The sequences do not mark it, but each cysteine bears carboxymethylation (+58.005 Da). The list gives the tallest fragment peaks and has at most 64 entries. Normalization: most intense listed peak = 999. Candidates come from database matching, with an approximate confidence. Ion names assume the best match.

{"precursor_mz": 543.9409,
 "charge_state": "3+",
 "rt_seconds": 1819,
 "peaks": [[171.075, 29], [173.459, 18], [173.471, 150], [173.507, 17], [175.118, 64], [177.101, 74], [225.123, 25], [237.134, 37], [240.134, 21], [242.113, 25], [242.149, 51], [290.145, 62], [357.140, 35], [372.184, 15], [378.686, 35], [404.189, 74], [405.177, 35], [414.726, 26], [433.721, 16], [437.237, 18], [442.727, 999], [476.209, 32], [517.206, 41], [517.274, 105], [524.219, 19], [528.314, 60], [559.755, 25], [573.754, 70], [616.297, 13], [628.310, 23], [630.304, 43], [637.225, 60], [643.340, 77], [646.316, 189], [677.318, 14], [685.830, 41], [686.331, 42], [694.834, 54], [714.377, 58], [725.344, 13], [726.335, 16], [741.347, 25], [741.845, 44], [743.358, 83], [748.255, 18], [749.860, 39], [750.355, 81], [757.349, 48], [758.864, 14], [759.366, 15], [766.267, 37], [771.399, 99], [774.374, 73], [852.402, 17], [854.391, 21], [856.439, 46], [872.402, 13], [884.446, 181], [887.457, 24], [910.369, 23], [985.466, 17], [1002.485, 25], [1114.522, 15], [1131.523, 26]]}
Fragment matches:
m/z 175.118: y1 +R
m/z 290.145: y2 +D
m/z 404.189: y3 +N
m/z 517.274: y4 +L
m/z 646.316: y5 +E
m/z 774.374: y6 +Q
m/z 887.457: y7 +L
m/z 1002.485: y8 +D
m/z 1131.523: y9 +E
m/z 694.834: y11^2+ +EK
m/z 758.864: y12^2+ +Q
m/z 242.149: b2 +LQ
m/z 743.358: b6
m/z 372.184: b6^2+
m/z 856.439: b7 +L
m/z 628.310: y5-H2O
m/z 757.349: y6-NH3
m/z 378.686: y6-H2O^2+
m/z 985.466: y8-NH3
m/z 685.830: y11-H2O^2+
m/z 686.331: y11-NH3^2+
m/z 749.860: y12-H2O^2+
m/z 750.355: y12-NH3^2+
m/z 225.123: b2-NH3
m/z 725.344: b6-H2O
m/z 726.335: b6-NH3
m/z 759.366: y12^2+ isotope
Best hit: LQEKEDLQELNDR - near certain
Mods: none
Elemental formula: C67H112N20O27
Calculated monoisotopic mass: 1628.8006 Da
Mass error: +0.2 ppm
Backbone bonds with an ion: 11 of 12
Stretches of unproven order: E3-K4

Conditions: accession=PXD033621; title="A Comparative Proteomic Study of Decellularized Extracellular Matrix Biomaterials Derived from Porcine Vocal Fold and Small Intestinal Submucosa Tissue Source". The sample material stems from Sus scrofa. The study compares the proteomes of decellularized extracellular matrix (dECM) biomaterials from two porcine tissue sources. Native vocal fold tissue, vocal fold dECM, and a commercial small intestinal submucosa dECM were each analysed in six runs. Sample conditions: material: vocal fold; treatment: native (not decellularized). Proteolysis: trypsin. Mass spectrometer used: Orbitrap Fusion.